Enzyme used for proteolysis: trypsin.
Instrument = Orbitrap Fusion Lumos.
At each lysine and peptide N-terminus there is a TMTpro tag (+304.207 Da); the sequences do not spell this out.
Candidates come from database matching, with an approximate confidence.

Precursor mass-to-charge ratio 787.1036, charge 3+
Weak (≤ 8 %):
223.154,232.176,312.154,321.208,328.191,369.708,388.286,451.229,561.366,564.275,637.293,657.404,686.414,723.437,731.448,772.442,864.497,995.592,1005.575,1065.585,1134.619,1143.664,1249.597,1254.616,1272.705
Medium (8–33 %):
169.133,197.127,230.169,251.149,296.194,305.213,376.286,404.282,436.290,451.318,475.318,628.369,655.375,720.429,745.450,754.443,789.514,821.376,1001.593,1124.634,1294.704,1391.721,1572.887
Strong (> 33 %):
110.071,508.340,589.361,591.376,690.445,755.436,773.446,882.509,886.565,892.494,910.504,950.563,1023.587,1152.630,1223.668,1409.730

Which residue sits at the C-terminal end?
That is lysine (K).

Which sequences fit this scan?
VANPSHLEAADPVVM[Oxidation]GK
Est. probability: 99%
Other contenders: none close

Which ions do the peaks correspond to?
y1 451.318, y2 508.340, y3 655.375, y3 2+ 328.191, y4 754.443, y6 950.563, y7 1065.585, b1 404.282, b2 475.318, b3 589.361, b4 686.414, b5 773.446, b6 910.504, b7 1023.587, b8 1152.630, b9 1223.668, b10 1294.704, b11 1409.730, y3-CH4SO 591.376, y3-CH4SO 2+ 296.194, y4-CH4SO 690.445, y5-CH4SO 789.514, y6-CH4SO 886.565, y7-CH4SO 1001.593, y9-CH4SO 1143.664, y10-CH4SO 1272.705, b5-H2O 755.436, b6-H2O 892.494, b7-H2O 1005.575, b8-H2O 1134.619, b11-H2O 1391.721, a1 376.286, a3 561.366, a5 745.450, a6 882.509, a7 995.592, a8 1124.634, PV-CO internal 169.133, PV internal 197.127, HL-CO internal 223.154, HL internal 251.149, DPV internal 312.154, HLEA internal 451.229, PSHLE internal 564.275, H immonium 110.071, intact tag 305.213

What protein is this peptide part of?
2-oxoglutarate dehydrogenase complex component E1 (Ogdh, Q60597), residues 371 to 387.

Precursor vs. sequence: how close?
With a calculated m/z of 787.1027, the error comes to +1.1 ppm.

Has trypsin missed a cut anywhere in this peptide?
Count: 0.

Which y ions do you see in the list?
y1, y2, y3, y4, y6 and y7.